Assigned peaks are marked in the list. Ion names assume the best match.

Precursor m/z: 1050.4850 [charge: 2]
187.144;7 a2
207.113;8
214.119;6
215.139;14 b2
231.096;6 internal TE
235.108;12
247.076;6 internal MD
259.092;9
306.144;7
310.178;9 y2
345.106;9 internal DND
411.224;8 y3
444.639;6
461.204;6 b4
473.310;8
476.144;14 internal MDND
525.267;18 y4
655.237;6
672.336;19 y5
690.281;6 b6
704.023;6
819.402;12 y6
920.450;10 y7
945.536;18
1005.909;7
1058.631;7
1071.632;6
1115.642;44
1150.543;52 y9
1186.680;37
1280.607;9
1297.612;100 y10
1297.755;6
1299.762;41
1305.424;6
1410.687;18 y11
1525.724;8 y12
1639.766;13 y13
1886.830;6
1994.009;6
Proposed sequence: LTMDNDIFTETFFNTYK, 99%
Modifications: none; Molecular formula: C96H138N20O31S; Mass error: -0.1 ppm; Backbone bonds with an ion: 12 of 16; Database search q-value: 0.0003; Source protein: GTPase-activating protein BEM2/IPL2 (BEM2, P39960); Position in protein: 1142-1158; Species: Saccharomyces cerevisiae

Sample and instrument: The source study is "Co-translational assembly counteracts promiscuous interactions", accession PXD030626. Sample from Saccharomyces cerevisiae. Experimental condition: material: affinity pull-down eluate. Peptides were produced with trypsin as the protease. Tandem mass spectra were obtained on Orbitrap Fusion Lumos. Where isotope peaks gave a fragment's charge, it was converted to its singly charged m/z.